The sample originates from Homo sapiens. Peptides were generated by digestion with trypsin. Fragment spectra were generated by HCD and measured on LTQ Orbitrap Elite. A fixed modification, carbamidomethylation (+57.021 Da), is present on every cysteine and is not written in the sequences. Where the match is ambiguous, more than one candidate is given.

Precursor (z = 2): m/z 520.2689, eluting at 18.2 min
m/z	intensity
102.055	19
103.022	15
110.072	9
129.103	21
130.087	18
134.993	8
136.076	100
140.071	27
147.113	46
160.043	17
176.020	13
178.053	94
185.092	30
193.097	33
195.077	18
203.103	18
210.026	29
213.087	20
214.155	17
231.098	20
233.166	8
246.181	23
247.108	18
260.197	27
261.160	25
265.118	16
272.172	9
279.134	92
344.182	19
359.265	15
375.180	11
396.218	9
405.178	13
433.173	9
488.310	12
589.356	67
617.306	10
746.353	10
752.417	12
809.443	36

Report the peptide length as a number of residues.
9 residues in total.

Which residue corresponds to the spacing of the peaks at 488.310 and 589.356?
The residue mass of threonine (T) is 101.048, which matches the gap of 101.046.

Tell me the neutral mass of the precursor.
1038.523 Da, from (m/z − 1.00728) × 2.

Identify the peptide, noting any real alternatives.
ETGYTELVK [near certain]

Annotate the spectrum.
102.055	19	a1+
103.022	15	unknown
110.072	9	unknown
129.103	21	y1-H2O+
130.087	18	y1-NH3+
134.993	8	unknown
136.076	100	immonium Y
140.071	27	unknown
147.113	46	y1+
160.043	17	unknown
176.020	13	unknown
178.053	94	unknown
185.092	30	unknown
193.097	33	unknown
195.077	18	unknown
203.103	18	a2+
210.026	29	unknown
213.087	20	b2-H2O+
214.155	17	unknown
231.098	20	b2+
233.166	8	unknown
246.181	23	y2+
247.108	18	internal YT-H2O
260.197	27	unknown
261.160	25	unknown
265.118	16	internal YT
272.172	9	unknown
279.134	92	unknown
344.182	19	internal TEL
359.265	15	y3+
375.180	11	unknown
396.218	9	y7-H2O++
405.178	13	unknown
433.173	9	b4-H2O+
488.310	12	y4+
589.356	67	y5+
617.306	10	unknown
746.353	10	unknown
752.417	12	y6+
809.443	36	y7+

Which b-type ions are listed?
b2.

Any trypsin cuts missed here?
Count: 0.

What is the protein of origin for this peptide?
Aspartyl/asparaginyl beta-hydroxylase (ASPH, Q12797), residues 580 to 588.

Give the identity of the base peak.
m/z 136.076 is assigned as immonium Y, that is, the immonium ion of tyrosine.